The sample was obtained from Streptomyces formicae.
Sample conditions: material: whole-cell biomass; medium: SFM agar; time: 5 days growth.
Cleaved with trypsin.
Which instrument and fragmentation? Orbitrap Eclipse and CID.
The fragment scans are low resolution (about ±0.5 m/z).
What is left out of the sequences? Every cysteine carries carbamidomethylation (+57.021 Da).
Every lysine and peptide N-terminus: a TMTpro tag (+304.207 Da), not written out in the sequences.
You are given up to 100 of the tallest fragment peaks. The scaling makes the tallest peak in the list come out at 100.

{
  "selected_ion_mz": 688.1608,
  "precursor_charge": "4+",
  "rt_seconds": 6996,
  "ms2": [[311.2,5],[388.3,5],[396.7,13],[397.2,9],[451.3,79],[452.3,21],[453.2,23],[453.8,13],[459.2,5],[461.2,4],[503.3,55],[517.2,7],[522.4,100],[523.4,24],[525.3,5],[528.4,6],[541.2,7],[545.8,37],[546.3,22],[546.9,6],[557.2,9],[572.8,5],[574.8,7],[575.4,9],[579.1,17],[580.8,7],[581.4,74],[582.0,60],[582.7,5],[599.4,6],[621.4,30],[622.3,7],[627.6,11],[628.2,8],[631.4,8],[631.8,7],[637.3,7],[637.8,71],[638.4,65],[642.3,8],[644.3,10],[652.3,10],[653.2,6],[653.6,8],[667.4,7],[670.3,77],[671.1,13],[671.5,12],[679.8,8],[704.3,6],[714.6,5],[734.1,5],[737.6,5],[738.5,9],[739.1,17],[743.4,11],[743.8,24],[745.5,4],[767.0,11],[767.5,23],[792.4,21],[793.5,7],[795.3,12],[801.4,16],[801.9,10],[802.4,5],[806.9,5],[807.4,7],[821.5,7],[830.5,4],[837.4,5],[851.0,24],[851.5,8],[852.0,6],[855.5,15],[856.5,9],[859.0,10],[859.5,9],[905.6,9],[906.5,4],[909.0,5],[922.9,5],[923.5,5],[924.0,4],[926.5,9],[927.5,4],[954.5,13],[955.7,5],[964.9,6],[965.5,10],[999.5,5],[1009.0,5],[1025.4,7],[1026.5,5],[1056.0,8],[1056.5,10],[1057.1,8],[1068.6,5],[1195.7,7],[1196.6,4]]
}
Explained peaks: {"451.3": "y1", "522.4": "y2", "621.4": "y3", "631.4": "y9++", "738.5": "y11++", "795.3": "y12++", "830.5": "y13++", "859.0": "y14++", "792.4": "b5", "905.6": "b6", "545.8": "b8++", "581.4": "b9++", "637.8": "b10++", "801.4": "b13++", "851.0": "b14++", "965.5": "b16++", "452.3": "y1 13C", "523.4": "y2 13C", "622.3": "y3 13C", "793.5": "b5 13C", "906.5": "b6 13C"}
ID: TVSEALQGALVDLVDLSLVAK
How sure: 0.99
PTMs: only the fixed ones
Mass error: +0.3 ppm
Intensity explained: 40%
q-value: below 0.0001
Source protein: Non-specific DNA-binding protein Dps / Iron-binding ferritin-like antioxidant protein / Ferroxidase (KY5_5884, A0A291QH19)
Taxon: Streptomyces formicae
Order not fixed by the main ion series: T1-A5, V11-D12, D15-L16, S17-L18